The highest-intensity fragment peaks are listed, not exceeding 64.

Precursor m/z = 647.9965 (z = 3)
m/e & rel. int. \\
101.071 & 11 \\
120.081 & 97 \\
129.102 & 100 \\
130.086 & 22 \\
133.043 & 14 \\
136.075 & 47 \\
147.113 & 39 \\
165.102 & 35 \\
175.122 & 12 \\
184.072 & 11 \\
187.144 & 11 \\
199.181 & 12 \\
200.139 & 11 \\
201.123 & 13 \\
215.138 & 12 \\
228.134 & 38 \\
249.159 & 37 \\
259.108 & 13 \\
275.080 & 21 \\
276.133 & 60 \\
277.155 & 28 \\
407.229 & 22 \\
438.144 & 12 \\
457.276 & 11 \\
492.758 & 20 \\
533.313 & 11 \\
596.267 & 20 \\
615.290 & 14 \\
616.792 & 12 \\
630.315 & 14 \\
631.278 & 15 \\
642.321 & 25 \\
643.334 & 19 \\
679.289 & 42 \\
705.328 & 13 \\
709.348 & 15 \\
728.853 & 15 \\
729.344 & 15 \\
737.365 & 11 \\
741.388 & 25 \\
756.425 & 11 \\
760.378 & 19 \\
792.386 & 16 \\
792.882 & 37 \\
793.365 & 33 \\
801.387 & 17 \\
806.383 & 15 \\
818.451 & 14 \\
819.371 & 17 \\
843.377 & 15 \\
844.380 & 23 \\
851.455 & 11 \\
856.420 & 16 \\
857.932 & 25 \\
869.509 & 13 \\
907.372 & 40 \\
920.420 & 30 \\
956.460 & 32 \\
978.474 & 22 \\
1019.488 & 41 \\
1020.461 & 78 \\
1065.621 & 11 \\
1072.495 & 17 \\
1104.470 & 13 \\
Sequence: GGIIQQLKDDNDLNEAAK [90%]
Formula: C81H136N24O31; Share of listed intensity explained: 29%; Bonds covered: 7 of 17; Order not shown by the fragments: G1-I3, Q6-L7, D9-N11, D12-A17
Fragment matches: 101.071 imm. Q | 129.102 y1-H2O+ | 130.086 y1-NH3+ | 147.113 y1+ | 200.139 a3+ | 201.123 y2-NH3+ | 228.134 b3+ | 616.792 y11++ | 642.321 prec-NH3+++ | 728.853 y13-NH3++ | 737.365 y13++ | 760.378 y7+ | 792.386 y14-H2O++ | 792.882 y14-NH3++ | 801.387 y14++ | 856.420 y8-H2O+ | 857.932 y15++ | 1104.470 y10+
Likely also present: C(cam)NYFIDGYNK, charge 2, m/z 647.28; its peaks: 275.080 b2+ | 438.144 b3+ | 596.267 y5+ | 709.348 y6+ | 1019.488 y8+

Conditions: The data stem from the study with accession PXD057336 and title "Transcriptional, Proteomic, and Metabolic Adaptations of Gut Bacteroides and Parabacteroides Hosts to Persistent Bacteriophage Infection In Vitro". Proteins were digested with trypsin. Acquisition: HCD on Orbitrap Exploris 480.